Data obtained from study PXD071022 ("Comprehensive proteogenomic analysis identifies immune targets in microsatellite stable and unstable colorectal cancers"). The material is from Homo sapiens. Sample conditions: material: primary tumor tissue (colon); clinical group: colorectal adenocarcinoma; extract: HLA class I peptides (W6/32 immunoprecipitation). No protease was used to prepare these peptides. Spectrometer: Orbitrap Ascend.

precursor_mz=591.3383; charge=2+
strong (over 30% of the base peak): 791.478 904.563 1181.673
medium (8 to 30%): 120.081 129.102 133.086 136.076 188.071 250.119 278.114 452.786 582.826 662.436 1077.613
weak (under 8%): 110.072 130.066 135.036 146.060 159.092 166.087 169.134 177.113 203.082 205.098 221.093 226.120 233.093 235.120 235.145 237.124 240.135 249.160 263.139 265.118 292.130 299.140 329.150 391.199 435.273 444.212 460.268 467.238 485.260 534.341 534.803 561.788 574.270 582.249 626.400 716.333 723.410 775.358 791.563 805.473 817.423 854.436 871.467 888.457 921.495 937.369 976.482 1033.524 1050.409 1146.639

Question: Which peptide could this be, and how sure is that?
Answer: NYIEKVRFL, 0.99

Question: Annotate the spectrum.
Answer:
120.081  F immonium
136.076  Y immonium
250.119  a2
278.114  b2
391.199  b3
435.273  y3
452.786  y7 2+
534.341  y4
582.826  p-NH3 2+
662.436  y5
791.478  y6
904.563  y7
1181.673  p

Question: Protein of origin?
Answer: Desmin (DES, P17661), residues 121 to 129.

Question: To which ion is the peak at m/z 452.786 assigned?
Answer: The ion y7 2+ accounts for m/z 452.786: the last 7 residues (IEKVRFL), charge 2+.

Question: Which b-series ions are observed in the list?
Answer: b2 and b3.

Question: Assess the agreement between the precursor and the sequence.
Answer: By calculation the m/z is 591.3375, which means an error of +1.4 ppm.